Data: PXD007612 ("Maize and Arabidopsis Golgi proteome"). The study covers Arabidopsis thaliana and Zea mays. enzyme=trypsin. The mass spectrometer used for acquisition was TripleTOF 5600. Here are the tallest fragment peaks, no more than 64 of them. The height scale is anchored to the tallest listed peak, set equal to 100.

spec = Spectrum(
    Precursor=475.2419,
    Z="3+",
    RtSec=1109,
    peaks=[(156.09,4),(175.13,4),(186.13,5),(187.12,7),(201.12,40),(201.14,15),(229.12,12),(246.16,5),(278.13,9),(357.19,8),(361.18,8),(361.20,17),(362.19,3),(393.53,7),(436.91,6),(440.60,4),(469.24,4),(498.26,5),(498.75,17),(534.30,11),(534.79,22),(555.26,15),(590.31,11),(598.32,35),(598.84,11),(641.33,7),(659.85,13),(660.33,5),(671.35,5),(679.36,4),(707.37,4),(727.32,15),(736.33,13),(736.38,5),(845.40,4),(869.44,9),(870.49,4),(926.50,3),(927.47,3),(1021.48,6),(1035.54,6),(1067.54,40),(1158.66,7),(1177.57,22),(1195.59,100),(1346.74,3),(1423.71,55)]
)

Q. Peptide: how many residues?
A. It contains 13 residues.

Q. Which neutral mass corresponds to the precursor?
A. 1422.704 Da; that is (m/z − 1.00728) times 3.

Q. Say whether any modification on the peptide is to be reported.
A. No modification to report.

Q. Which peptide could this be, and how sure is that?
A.
#1 DLQALRGDGHGER, very high

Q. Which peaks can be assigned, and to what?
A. y3+ (361.18), y4+ (498.26), y5+ (555.26), y5++ (278.13), y7+ (727.32), y9++ (498.75), y10+ (1067.54), y11+ (1195.59), b2+ (229.12), b3+ (357.19), b8+ (869.44), b9+ (926.50), y11-H2O+ (1177.57), b7-H2O+ (736.38), a2+ (201.12), precursor-H2O+++ (469.24), precursor+ (1423.71)